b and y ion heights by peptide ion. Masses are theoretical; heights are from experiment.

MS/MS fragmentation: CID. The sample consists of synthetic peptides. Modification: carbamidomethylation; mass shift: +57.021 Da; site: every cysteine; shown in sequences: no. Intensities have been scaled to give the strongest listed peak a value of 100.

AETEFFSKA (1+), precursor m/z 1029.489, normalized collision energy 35
#1 940.441 , 100 = b8
#2 829.409 , 90 = y7
#3 725.314 , 71 = b6
#4 578.246 , 57 = b5
#5 812.346 , 53 = b7
#6 599.319 , 51 = y5
#7 452.250 , 30 = y4
#8 958.452 , 28 = y8
#9 431.177 , 15 = b4
#10 728.361 , 14 = y6
#11 305.182 , 8 = y3
#12 302.135 , 1 = b3

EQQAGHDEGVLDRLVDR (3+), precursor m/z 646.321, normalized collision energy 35
#1 640.281 , 100 = b12^2+
#2 740.879 , 29 = y13^2+
#3 776.397 , 21 = y14^2+
#4 586.325 , 13 = y10^2+
#5 840.427 , 12 = y15^2+
#6 712.368 , 8 = y12^2+
#7 329.703 , 7 = y5^2+
#8 881.921 , 6 = b16^2+
#9 521.804 , 6 = y9^2+
#10 766.311 , 2 = b7
#11 643.839 , 1 = y11^2+
#12 502.298 , 1 = y4
#13 824.408 , 1 = b15^2+
#14 895.354 , 1 = b8
#15 443.759 , 1 = y7^2+
#16 582.768 , 1 = b11^2+
#17 258.108 , 1 = b2
#18 457.204 , 1 = b4
#19 658.399 , 1 = y5
#20 387.217 , 1 = y6^2+
#21 718.332 , 1 = b13^2+
#22 386.167 , 1 = b3
#23 493.293 , 1 = y8^2+
#24 526.226 , 1 = b10^2+
#25 904.456 , 1 = y16^2+
#26 1279.555 , 1 = b12
#27 514.226 , 1 = b5
#28 389.214 , 1 = y3
#29 195.111 , 1 = y3^2+
#30 290.146 , 1 = y2
#31 476.691 , 1 = b9^2+
#32 175.119 , 1 = y1
#33 1042.600 , 1 = y9
#34 952.375 , 1 = b9
#35 326.146 , 1 = b6^2+
#36 448.181 , 1 = b8^2+
#37 773.426 , 1 = y6
#38 886.510 , 1 = y7
#39 1171.643 , 1 = y10
#40 1051.444 , 1 = b10
#41 1423.729 , 1 = y12
#42 651.284 , 1 = b6
#43 251.653 , 1 = y4^2+
#44 1164.528 , 1 = b11
#45 985.579 , 1 = y8

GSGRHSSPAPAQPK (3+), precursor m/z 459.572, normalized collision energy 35
#1 441.738 , 100 = y9^2+
#2 354.706 , 52 = y7^2+
#3 419.202 , 40 = b9^2+
#4 540.314 , 38 = y5
#5 335.157 , 27 = b7^2+
#6 708.404 , 25 = y7
#7 669.306 , 15 = b7
#8 495.242 , 8 = b5
#9 270.661 , 6 = y5^2+
#10 503.247 , 6 = b11^2+
#11 611.351 , 6 = y6
#12 616.828 , 4 = y12^2+
#13 467.728 , 4 = b10^2+
#14 582.274 , 4 = b6
#15 795.436 , 3 = y8
#16 588.318 , 3 = y11^2+
#17 244.166 , 2 = y2
#18 145.061 , 2 = b2
#19 398.222 , 2 = y8^2+
#20 837.396 , 1 = b9
#21 358.183 , 1 = b4
#22 306.179 , 1 = y6^2+
#23 372.224 , 1 = y3
#24 202.082 , 1 = b3
#25 882.468 , 1 = y9

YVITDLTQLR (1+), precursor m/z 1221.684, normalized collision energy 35
#1 630.393 , 100 = y5
#2 745.420 , 6 = y6
#3 592.298 , 6 = b5
#4 517.309 , 3 = y4
#5 934.488 , 3 = b8
#6 705.382 , 3 = b6
#7 1047.572 , 3 = b9
#8 806.429 , 2 = b7
#9 846.468 , 2 = y7
#10 959.552 , 2 = y8
#11 1058.620 , 2 = y9
#12 477.271 , 1 = b4
#13 416.262 , 1 = y3
#14 376.223 , 1 = b3

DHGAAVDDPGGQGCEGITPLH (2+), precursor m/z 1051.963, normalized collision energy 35
#1 1322.616 , 100 = y13
#2 781.311 , 64 = b8
#3 666.284 , 15 = b7
#4 1437.643 , 15 = y14
#5 983.461 , 14 = y9
#6 994.450 , 13 = y20^2+
#7 551.257 , 12 = b6
#8 1552.670 , 12 = y15
#9 1737.713 , 9 = b18
#10 1636.666 , 8 = b17
#11 366.214 , 7 = y3
#12 452.189 , 6 = b5
#13 974.429 , 6 = b20^2+
#14 467.261 , 6 = y4
#15 1168.542 , 5 = y11
#16 1120.465 , 5 = b12
#17 925.921 , 5 = y19^2+
#18 1947.850 , 4 = b20
#19 1651.738 , 4 = y16
#20 926.440 , 4 = y8
#21 992.407 , 4 = b11
#22 637.367 , 4 = y6
#23 1225.563 , 4 = y12
#24 1466.560 , 3 = b15
#25 1850.834 , 3 = y19
#26 1722.775 , 3 = y17
#27 381.152 , 3 = b4
#28 917.887 , 3 = b19^2+
#29 661.812 , 3 = y13^2+
#30 935.385 , 3 = b10
#31 766.409 , 3 = y7
#32 878.364 , 3 = b9
#33 869.360 , 2 = b18^2+
#34 897.410 , 2 = y18^2+
#35 468.196 , 2 = b10^2+
#36 1337.517 , 1 = b14
#37 669.262 , 1 = b14^2+
#38 1523.582 , 1 = b16
#39 826.373 , 1 = y16^2+
#40 1177.487 , 1 = b13
#41 310.115 , 1 = b3
#42 1793.812 , 1 = y18
#43 613.285 , 1 = y12^2+
#44 762.294 , 1 = b16^2+
#45 1111.520 , 1 = y10
#46 580.345 , 1 = y5
#47 719.325 , 1 = y14^2+
#48 560.736 , 1 = b12^2+
#49 589.247 , 1 = b13^2+
#50 556.264 , 1 = y10^2+